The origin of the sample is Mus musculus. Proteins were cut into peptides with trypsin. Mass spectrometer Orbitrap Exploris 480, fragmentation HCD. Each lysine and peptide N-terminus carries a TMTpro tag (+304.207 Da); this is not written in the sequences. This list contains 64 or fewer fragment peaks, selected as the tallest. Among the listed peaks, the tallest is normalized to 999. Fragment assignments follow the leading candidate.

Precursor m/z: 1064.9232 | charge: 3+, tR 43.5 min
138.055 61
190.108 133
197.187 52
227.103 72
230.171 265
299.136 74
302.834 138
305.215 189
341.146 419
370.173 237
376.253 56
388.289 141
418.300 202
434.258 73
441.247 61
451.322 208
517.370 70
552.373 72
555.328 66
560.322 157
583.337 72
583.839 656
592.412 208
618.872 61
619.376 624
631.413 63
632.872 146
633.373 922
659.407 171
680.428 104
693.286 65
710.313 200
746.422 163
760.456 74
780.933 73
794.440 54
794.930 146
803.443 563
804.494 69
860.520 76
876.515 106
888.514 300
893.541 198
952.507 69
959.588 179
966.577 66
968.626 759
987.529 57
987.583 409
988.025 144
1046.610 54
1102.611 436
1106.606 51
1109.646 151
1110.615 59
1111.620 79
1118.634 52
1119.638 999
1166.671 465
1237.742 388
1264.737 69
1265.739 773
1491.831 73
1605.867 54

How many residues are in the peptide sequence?
A total of 21 residues.

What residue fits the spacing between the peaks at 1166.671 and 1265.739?
They sit 99.068 apart, and that matches valine (V) (residue mass 99.068).

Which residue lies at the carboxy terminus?
Asparagine, N.

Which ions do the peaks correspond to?
893.541 -> y5, 1119.638 -> y7 +PE, 560.322 -> y7++, 794.440 -> y12++, 434.258 -> b1 +E, 1109.646 -> b4 +KNE, 555.328 -> b4++, 1166.671 -> b5 +G, 583.839 -> b5++, 1265.739 -> b6 +V, 633.373 -> b6++, 1491.831 -> b8 +PE, 746.422 -> b8++, 1605.867 -> b9 +N, 803.443 -> b9++, 952.507 -> b12++ +PSN, 988.025 -> b13++ +A, 876.515 -> y5-NH3, 1102.611 -> y7-NH3, 794.930 -> b9-NH3++, 1237.742 -> a6, 227.103 -> int. PE, 299.136 -> int. NPS, 341.146 -> int. PEN, 370.173 -> int. PSNA, 659.407 -> int. PEK, 760.456 -> int. PEKT, 888.514 -> int. PEKTQ, 987.583 -> int. PEKTQV, 305.215 -> whole tag

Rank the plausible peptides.
EKNEGVPENPSNAVPEKTQVN 99%

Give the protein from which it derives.
Small ribosomal subunit protein uS15m (Mrps15, Q9DC71), residues 238 to 258.

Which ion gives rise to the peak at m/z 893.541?
You are looking at y5 at m/z 893.541, which corresponds to the last 5 residues (KTQVN), charge 1+.